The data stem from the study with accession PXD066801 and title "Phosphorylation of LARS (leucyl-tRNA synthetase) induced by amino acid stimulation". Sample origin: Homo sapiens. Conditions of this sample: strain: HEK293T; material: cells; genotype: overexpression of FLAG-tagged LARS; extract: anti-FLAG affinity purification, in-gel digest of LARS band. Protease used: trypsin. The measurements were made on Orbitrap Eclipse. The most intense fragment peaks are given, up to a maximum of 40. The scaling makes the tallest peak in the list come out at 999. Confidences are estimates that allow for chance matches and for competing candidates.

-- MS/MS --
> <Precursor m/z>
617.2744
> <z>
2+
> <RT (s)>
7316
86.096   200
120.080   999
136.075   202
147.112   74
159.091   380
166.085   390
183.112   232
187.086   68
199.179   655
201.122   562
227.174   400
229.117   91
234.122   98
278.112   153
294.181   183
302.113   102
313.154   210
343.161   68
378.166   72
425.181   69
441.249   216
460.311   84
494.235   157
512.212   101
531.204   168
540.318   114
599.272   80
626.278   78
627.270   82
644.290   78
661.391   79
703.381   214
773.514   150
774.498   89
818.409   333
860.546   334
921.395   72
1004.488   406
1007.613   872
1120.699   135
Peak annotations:
- immonium L/I, 86.096
- immonium F, 120.080
- immonium Y, 136.075
- y1, 166.085
- y2, 313.154
- NDI internal, 343.161
- YNF internal, 425.181
- b5, 531.204
- b6-H2O, 626.278
- b6, 644.290
- b8, 921.395
Best match: ATENDIYNFF [high]
Mods: none
Formula: C57H76N12O19
Mass error: -0.6 ppm
Bond coverage: 4 of 9
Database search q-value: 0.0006
Observed mass: 1232.534 Da
Peptide ends: one end was not made by the enzyme